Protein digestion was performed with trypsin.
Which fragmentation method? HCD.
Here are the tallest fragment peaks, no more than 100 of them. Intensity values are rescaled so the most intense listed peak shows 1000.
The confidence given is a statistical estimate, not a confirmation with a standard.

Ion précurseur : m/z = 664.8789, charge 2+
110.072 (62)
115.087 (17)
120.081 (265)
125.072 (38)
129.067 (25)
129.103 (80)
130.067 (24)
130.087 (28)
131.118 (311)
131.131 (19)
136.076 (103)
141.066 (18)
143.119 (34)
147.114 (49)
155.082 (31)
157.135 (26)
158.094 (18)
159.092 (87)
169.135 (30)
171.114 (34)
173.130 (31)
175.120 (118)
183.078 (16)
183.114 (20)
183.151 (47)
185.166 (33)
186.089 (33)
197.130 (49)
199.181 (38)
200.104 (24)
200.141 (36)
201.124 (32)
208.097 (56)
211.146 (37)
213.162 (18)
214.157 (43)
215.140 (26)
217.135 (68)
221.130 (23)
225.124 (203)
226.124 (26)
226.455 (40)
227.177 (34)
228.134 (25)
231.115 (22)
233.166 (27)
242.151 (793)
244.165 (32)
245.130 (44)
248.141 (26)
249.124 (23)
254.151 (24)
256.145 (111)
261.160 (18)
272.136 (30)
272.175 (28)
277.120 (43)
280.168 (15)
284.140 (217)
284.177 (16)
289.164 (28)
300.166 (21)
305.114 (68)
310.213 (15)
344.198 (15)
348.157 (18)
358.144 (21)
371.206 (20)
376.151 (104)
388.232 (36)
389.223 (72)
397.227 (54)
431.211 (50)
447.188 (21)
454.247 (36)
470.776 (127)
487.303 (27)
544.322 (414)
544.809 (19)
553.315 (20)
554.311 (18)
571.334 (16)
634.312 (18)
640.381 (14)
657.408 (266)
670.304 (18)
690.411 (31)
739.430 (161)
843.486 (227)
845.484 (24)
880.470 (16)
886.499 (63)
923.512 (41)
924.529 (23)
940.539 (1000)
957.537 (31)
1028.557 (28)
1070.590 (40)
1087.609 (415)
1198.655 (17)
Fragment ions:
940.539,y8
242.151,b2
1087.609,y9
544.322,y5
657.408,y6
120.081,immonium F
843.486,y7
284.140,int(PW)
225.124,b2-NH3
470.776,y8++
175.120,y1
256.145,int(PW-CO)
159.092,immonium W
389.223,b3
217.135,int(FP-CO)
397.227,int(PWI)
431.211,int(FPW)
245.130,int(FP)
214.157,a2
923.512,b8-H2O
1070.590,y9-NH3
388.232,y3
454.247,int(PWIG)
171.114,int(IG)
143.119,int(IG-CO)
272.136,y2-NH3
289.164,y2
487.303,y4
371.206,b3-H2O
553.315,int(PWIGV)
158.094,y1-NH3
1198.655,y10-NH3
640.381,y6-NH3
Assignment: LQFPWIGVVNR
Certainty: 0.99
Modifications: none | Calculated mass: 1327.7401 Da | Explained intensity: 66% | Backbone bonds with an ion: 9 of 10 | Precursor neutral mass: 1327.743 Da | Residues the ladder does not order: L1-Q2